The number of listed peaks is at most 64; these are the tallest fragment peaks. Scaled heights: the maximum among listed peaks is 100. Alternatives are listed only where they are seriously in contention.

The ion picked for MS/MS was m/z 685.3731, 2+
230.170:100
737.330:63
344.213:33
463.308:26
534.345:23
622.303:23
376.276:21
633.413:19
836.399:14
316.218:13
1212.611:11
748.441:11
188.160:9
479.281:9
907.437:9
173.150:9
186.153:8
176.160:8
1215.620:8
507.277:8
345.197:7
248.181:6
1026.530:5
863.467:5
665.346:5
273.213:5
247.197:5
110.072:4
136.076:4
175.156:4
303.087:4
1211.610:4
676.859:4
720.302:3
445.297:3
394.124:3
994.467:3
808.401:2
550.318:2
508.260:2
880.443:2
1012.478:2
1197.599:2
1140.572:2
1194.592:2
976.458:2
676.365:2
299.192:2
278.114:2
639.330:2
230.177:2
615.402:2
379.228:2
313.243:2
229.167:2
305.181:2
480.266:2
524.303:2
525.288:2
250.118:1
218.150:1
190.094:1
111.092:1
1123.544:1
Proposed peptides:
  (+229.16)-NYN(+0.98)DVASK(+229.16) (99%)
Modified residues: a TMT 6/10/11-plex tag on the N-terminus, deamidation on N3 and a TMT 6/10/11-plex tag on K8
Explained intensity: 75%
Species: Plasmodium falciparum
Measured neutral mass: 1368.732 Da
Stretches of unproven order: none
Fragment assignments: y1 376.276, y2 463.308, y3 534.345, y4 633.413, y5 748.441, y6 863.467, y7 1026.530, b1 344.213, b2 507.277, b3 622.303, b4 737.330, b5 836.399, b6 907.437, b7 994.467, y2-H2O 445.297, y4-H2O 615.402, b4-NH3 720.302, b7-H2O 976.458, a1 316.218, a2 479.281, a5 808.401, p-H2O^2+ 676.365, p-NH3^2+ 676.859, internal YN(+0.98)D 394.124, imm Y 136.076, cleaved tag 230.170

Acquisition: Species of origin: Plasmodium falciparum. Sample details: run type: fraction series; material: live cells; treatment: SC83288 dose series and vehicle (DMSO); thermal challenge temperature: 37 °C; TMT channels: 10-point SC83288 concentration range and DMSO; fraction: 8. enzyme=trypsin. Instrument = Q Exactive; fragmentation = HCD.